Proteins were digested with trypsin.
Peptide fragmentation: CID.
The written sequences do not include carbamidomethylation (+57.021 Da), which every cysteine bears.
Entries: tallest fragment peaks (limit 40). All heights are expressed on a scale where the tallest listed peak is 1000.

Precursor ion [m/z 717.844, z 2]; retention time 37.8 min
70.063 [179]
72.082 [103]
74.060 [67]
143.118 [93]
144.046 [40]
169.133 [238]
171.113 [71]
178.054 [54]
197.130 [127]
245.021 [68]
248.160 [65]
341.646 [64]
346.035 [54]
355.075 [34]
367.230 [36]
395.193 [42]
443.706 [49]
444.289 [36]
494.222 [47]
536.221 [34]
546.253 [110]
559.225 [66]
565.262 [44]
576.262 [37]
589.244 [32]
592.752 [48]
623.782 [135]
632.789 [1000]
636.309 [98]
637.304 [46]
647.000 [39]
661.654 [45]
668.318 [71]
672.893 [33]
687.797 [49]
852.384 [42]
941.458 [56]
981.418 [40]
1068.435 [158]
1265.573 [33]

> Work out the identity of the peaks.
y12++ at 632.789 | int(PV-CO) at 169.133 | immonium P at 70.063 | y10+ at 1068.435 | y12-H2O++ at 623.782 | int(PV) at 197.130 | immonium V at 72.082 | y6+ at 636.309 | a2+ at 143.118 | y13++ at 668.318 | b2+ at 171.113 | immonium T at 74.060 | y2+ at 248.160 | b10+ at 941.458 | y4+ at 494.222 | y5+ at 565.262 | y8+ at 852.384 | y9+ at 981.418 | b4+ at 367.230

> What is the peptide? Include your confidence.
VAPVSESEAADMTK - very high, 99%